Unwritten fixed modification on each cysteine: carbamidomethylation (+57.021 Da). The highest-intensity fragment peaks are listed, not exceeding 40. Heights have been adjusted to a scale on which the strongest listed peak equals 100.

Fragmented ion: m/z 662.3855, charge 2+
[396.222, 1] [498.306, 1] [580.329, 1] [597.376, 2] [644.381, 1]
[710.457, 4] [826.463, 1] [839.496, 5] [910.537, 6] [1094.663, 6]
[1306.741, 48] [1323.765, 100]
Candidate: QTALAELVK[+86.0368]HK
Est. probability: 85%
Modified residues: hydroxyisobutyrylation on K9
Calculated monoisotopic mass: 1322.7558 Da
Cleavages seen: 6 of 10
Protein: Albumin (Alb, P07724)
Protein positions: 550-560
Taxon: Mus musculus
Observed mass: 1322.756 Da
Ions assigned: 396.222: b4-H2O; 498.306: y3; 580.329: b10-H2O^2; 597.376: y4; 710.457: y5; 826.463: b8; 839.496: y6; 910.537: y7; 1094.663: y9; 1323.765: precursor

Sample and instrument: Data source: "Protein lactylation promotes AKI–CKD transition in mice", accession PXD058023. Sample organism: Mus musculus. The digesting enzyme was trypsin. Source instrument: timsTOF Pro. Fragments with a clear isotope pattern were recalculated as singly charged ions.